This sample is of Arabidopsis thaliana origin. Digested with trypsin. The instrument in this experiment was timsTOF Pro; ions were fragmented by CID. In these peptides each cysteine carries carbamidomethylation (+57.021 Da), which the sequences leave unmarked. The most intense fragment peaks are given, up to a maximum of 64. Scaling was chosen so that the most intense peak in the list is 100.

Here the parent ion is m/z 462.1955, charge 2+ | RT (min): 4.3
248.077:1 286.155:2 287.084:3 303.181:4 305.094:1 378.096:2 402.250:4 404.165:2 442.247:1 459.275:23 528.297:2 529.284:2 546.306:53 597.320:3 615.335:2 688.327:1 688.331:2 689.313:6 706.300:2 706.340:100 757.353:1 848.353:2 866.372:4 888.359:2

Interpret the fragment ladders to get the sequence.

The precursor ion at m/z 462.1955 carries charge 2+, so its neutral mass is 922.376 Da.

The y ladder begins at 19.018 (water plus a proton) and is read from the C-terminus:
y2 303.181: +284.163 = a gap consistent with Q + R
y3 402.250: +99.069 = V
y4 459.275: +57.025 = G
y5 546.306: +87.031 = S
y6 706.340: +160.034 = C(+57.02)
y7 866.372: +160.032 = C(+57.02)
Last y -> MH+ (whole peptide): 57.01 = G

Reading, N- to C-terminus: GCCSGV[284.163] (unresolved stretches are given as masses).

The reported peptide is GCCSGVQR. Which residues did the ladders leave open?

284.163 = QR (calculated 284.160)
The whole peptide comes to 922.375 Da, against 922.376 measured.

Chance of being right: 0.99
Fragment annotation: y2-NH3 at 286.155; internal-CSG-H2O at 287.084; y2 at 303.181; internal-CSG at 305.094; b3 at 378.096; y3 at 402.250; internal-CSGV at 404.165; y4-NH3 at 442.247; y4 at 459.275; y5-H2O at 528.297; y5-NH3 at 529.284; y5 at 546.306; y6-H2O at 688.327; y6-NH3 at 689.313; y6 at 706.340; y7-H2O at 848.353; y7 at 866.372